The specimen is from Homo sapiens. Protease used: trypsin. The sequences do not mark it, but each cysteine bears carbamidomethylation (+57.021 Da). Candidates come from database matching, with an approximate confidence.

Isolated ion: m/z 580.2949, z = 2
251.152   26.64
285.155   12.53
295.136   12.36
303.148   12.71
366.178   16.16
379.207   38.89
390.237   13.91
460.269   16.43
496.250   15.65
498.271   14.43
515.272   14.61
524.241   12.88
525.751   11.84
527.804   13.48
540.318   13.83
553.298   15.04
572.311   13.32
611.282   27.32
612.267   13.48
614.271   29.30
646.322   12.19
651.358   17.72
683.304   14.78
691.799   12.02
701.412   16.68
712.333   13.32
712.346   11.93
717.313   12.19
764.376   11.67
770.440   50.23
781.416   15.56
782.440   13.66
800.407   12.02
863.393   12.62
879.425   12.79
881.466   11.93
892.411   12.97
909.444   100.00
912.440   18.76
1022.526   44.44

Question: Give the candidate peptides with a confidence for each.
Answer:
  HLQAVDYASR (confidence 0.99)

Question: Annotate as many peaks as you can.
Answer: 251.152 -> b2, 379.207 -> b3, 496.250 -> y4, 611.282 -> y5, 646.322 -> b6-H2O, 892.411 -> y8-NH3, 909.444 -> y8, 1022.526 -> y9

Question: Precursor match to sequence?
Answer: The expected m/z is 580.2964, making the error -2.5 ppm.

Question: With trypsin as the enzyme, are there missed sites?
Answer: Missed sites: 0.

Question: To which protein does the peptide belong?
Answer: Synaptic vesicle glycoprotein 2A (SV2A, Q7L0J3), residues 474 to 483.